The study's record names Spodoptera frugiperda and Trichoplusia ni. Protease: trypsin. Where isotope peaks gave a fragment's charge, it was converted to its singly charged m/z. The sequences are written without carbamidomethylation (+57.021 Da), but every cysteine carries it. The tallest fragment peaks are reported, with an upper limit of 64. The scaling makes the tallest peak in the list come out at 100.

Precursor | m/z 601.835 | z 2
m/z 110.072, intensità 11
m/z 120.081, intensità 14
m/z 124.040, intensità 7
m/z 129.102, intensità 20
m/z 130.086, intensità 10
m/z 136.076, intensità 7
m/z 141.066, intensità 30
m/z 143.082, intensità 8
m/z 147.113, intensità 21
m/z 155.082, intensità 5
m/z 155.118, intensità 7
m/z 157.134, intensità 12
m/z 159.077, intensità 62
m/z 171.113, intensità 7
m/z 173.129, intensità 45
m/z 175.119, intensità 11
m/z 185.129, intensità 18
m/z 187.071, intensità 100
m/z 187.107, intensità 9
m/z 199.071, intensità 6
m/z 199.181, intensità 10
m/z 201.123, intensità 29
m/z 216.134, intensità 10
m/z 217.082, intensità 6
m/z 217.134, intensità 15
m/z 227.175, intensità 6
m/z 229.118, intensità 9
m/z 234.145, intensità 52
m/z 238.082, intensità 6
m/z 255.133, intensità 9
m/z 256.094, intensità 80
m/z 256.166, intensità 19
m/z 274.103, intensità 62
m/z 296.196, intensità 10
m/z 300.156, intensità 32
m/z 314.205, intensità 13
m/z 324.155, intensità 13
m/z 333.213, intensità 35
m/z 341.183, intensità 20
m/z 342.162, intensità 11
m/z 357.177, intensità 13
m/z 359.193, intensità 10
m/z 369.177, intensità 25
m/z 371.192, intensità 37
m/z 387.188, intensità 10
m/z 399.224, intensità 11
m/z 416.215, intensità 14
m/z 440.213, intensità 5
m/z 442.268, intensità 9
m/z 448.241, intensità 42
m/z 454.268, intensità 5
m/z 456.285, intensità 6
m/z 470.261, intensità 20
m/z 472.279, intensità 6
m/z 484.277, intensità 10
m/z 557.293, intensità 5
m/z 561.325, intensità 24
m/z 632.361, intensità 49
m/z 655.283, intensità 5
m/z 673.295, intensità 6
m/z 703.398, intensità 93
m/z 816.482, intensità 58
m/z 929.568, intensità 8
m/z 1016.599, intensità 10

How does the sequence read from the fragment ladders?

Neutral precursor mass: 1201.655 Da, from m/z 601.835 at charge 2+.

Starting from water plus a proton (19.018), the y series reads from the C-terminus:
y1 147.113: +128.095 = K
y2 234.145: +87.032 = S
y3 333.213: +99.068 = V
y4 448.241: +115.028 = D
y5 561.325: +113.084 = L/I
y6 632.361: +71.036 = A
y7 703.398: +71.037 = A
y8 816.482: +113.084 = L/I
y9 929.568: +113.086 = L/I
y10 1016.599: +87.031 = S
Remainder from the last y ion to MH+: 186.06 = possibly W, or A + D, or E + G (order not shown)

b ions in order from the N-terminus, measured from a proton (1.007):
b(n) 187.071: +186.064 = possibly W, or A + D, or E + G (order not shown)
b(n) 274.103: +87.032 = S
b(n) 387.188: +113.085 = L/I

The steps fix [gap 186.064]SLLAALDVSK, where a mass stands for residues that they leave open. L = Leu or Ile.

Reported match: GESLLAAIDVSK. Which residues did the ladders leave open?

186.064 Da is GE, whose residues add up to 186.064.
Its calculated mass is 1201.655 Da, and the precursor gives 1201.655.

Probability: 99%
Fragment ions: y1-H2O+ 129.102 | y1-NH3+ 130.086 | AA internal 143.082 | y1+ 147.113 | LA-CO internal 157.134 | a2+ 159.077 | SL-CO internal 173.129 | LA internal 185.129 | b2+ 187.071 | VS internal 187.107 | ES-H2O internal 199.071 | LL-CO internal 199.181 | SL internal 201.123 | y2-H2O+ 216.134 | ES internal 217.082 | LL internal 227.175 | ID internal 229.118 | y2+ 234.145 | b3-H2O+ 256.094 | LAA internal 256.166 | b3+ 274.103 | SLL-H2O internal 296.196 | AID internal 300.156 | SLL internal 314.205 | y3+ 333.213 | a4+ 359.193 | b4-H2O+ 369.177 | AAID internal 371.192 | b4+ 387.188 | AIDV internal 399.224 | y4+ 448.241 | y9-H2O++ 456.285 | y5+ 561.325 | y6+ 632.361 | y7+ 703.398 | y8+ 816.482 | y9+ 929.568 | y10+ 1016.599